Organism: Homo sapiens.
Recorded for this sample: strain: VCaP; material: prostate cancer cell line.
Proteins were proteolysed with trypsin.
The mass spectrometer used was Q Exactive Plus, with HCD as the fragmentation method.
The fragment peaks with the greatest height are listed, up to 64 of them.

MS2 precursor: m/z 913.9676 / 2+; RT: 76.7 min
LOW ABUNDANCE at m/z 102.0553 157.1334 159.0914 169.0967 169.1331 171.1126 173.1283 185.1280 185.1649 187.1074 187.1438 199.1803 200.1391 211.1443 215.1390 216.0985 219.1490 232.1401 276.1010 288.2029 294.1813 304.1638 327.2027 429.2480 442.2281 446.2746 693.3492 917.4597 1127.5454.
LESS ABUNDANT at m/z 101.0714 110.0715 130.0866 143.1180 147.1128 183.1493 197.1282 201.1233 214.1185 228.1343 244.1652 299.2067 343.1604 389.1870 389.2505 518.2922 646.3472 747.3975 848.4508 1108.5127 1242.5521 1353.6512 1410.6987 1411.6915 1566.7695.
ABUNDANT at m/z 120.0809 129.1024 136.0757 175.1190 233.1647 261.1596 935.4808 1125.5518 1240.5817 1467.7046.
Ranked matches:
1. LFVGGLDW[Trp->Kynurenin]STTQETLR (90%)
Modified residues: oxidation to kynurenine on W8 | Theoretical neutral mass: 1825.9210 Da | Error: -0.2 ppm | Intensity explained: 68% | Backbone bonds with an ion: 14 of 15 | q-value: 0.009 | Protein: DAZ-associated protein 1 (DAZAP1, Q96EP5) | Location: 12-27
Fragment matches: immonium Q (101.07); immonium E (102.06); immonium F (120.08); internal-GL-CO (143.12); immonium W (159.09); internal-GL (171.11); y1 (175.12); internal-TL-CO (187.14); internal-TL-H2O (197.13); internal-VGG (214.12); internal-TL (215.14); internal-GGL (228.13); a2 (233.16); b2 (261.16); y2 (288.20); internal-FVG (304.16); internal-VGGL (327.20); internal-GGLD (343.16); y3 (389.25); y4 (518.29); y5 (646.35); y6 (747.40); y7 (848.45); y8-H2O (917.46); y8 (935.48); y9 (1125.55); y10 (1240.58); y11 (1353.65); y12 (1410.70); y12 13C (1411.69); y13 (1467.70); y14 (1566.77)